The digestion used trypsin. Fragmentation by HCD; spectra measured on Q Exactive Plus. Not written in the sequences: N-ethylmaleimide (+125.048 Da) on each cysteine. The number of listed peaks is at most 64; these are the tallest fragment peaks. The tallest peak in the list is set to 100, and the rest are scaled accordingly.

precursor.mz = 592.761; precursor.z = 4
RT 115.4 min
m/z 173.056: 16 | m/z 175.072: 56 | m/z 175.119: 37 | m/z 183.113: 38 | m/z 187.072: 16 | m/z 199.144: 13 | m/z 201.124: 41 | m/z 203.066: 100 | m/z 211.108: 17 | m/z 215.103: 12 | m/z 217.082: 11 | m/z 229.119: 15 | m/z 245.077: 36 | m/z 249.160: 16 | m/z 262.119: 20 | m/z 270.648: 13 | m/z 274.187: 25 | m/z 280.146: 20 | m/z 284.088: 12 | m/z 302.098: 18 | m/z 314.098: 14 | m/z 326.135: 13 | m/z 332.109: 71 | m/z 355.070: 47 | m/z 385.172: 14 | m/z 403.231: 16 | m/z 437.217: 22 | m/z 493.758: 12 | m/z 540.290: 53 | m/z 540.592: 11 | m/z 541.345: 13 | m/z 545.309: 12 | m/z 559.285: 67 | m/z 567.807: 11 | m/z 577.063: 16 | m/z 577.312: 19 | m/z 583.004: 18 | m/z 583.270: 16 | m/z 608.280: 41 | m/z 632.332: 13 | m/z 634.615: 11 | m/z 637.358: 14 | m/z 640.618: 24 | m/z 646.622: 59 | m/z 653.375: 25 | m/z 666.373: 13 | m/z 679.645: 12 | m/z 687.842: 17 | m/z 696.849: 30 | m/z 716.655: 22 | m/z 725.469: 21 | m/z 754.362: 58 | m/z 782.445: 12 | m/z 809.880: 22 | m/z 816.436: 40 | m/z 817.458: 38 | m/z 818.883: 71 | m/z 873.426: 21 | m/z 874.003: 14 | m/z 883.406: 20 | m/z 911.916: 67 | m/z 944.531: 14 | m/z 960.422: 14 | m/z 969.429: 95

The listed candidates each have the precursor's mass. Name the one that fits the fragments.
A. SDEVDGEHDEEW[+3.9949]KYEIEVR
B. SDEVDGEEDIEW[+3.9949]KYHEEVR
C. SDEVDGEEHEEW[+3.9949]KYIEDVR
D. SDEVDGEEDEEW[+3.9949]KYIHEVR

The answer is SDEVDGEEDEEW[+3.9949]KYIHEVR, option D.

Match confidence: 90%
Fragment assignments: 173.056 -> internal-DG | 175.072 -> a2 | 175.119 -> y1 | 187.072 -> internal-GE | 201.124 -> internal-EV-28 | 203.066 -> b2 | 211.108 -> internal-EV-18 | 215.103 -> internal-VD | 217.082 -> internal-DE-28 | 229.119 -> internal-EV | 245.077 -> internal-DE | 270.648 -> y4^2+ | 274.187 -> y2 | 284.088 -> internal-DGE-18 | 302.098 -> internal-DGE | 314.098 -> b3-18 | 332.109 -> b3 | 403.231 -> y3 | 540.290 -> y4 | 567.807 -> y8^2+ | 608.280 -> y14^3+ | 632.332 -> y9^2+ | 646.622 -> y15^3+ | 653.375 -> y5 | 679.645 -> y16^3+ | 687.842 -> y10-18^2+ | 696.849 -> y10^2+ | 754.362 -> y11^2+ | 809.880 -> y12-18^2+ | 816.436 -> y6 | 818.883 -> y12^2+ | 883.406 -> y13^2+ | 911.916 -> y14^2+ | 944.531 -> y7 | 960.422 -> y15-18^2+ | 969.429 -> y15^2+